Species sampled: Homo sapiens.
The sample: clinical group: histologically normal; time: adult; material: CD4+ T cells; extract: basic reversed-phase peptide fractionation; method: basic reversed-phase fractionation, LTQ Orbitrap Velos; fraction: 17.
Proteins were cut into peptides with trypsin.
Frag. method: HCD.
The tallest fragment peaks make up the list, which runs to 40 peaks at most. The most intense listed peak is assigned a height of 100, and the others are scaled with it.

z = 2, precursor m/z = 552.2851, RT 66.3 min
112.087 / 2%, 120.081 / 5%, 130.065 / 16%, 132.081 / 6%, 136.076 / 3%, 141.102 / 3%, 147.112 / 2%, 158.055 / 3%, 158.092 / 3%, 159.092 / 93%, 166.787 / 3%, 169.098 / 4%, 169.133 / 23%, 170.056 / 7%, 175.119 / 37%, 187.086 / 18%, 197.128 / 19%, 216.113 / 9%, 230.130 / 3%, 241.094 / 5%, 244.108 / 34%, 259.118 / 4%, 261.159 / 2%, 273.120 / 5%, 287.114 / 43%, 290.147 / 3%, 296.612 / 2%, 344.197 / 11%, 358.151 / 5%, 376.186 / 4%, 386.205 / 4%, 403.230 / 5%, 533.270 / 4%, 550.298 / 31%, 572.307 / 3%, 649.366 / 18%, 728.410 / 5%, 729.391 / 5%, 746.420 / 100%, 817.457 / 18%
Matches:
1) [Carbamyl]-GWAPVFLDR (confident)
Mods: carbamylation on the N-terminus; Formula: C52H74N14O13; Theoretical neutral mass: 1102.5560 Da; Intensity explained: 81%; Bond coverage: 7 of 8; Precursor neutral mass: 1102.556 Da
Matched peaks: 112.087 [immonium R-NH3]; 120.081 [immonium F]; 141.102 [internal-AP-CO]; 158.092 [y1-NH3]; 159.092 [immonium W]; 169.098 [internal-AP]; 169.133 [internal-PV-CO]; 175.119 [y1]; 197.128 [internal-PV]; 259.118 [a2]; 261.159 [internal-FL]; 273.120 [y2-NH3]; 287.114 [b2]; 290.147 [y2]; 344.197 [internal-PVF]; 358.151 [b3]; 376.186 [internal-FLD]; 386.205 [y3-NH3]; 403.230 [y3]; 533.270 [y4-NH3]; 550.298 [y4]; 572.307 [internal-PVFLD]; 649.366 [y5]; 728.410 [y6-H2O]; 729.391 [y6-NH3]; 746.420 [y6]; 817.457 [y7]